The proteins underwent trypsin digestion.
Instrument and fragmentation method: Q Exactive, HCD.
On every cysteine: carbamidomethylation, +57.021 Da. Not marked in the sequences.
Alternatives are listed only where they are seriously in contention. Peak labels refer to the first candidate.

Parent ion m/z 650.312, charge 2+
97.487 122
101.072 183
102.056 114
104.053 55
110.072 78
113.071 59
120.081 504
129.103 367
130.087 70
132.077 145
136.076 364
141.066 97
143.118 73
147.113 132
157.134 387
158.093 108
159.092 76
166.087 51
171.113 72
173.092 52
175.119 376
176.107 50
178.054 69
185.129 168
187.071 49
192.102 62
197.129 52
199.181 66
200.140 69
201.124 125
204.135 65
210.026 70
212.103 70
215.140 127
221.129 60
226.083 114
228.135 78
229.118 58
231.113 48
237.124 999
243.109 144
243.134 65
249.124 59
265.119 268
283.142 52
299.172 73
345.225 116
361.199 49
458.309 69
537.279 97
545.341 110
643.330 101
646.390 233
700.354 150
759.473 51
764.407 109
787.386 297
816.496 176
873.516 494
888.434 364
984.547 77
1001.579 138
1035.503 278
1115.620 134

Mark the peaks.
175.119 is y1, 361.199 is y2, 643.330 is y5, 700.354 is y6, 787.386 is y7, 888.434 is y8, 1035.503 is y9, 265.119 is b2, 158.093 is y1-NH3, 237.124 is a2, 212.103 is int. PN, 221.129 is int. FT-CO, 231.113 is int. FT-H2O, 249.124 is int. FT, 283.142 is int. PNA, 120.081 is immonium F, 136.076 is immonium Y, 159.092 is immonium W

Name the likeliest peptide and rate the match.
1. TYFTSGPNAWR [99%]
Another precursor seems to contribute: AINQGGLTSIGLR [z=2] - 185.129 is b2, 299.172 is b3, 345.225 is y3, 458.309 is y4, 545.341 is y5, 646.390 is y6, 759.473 is y7, 816.496 is y8, 873.516 is y9, 1001.579 is y10, 1115.620 is y11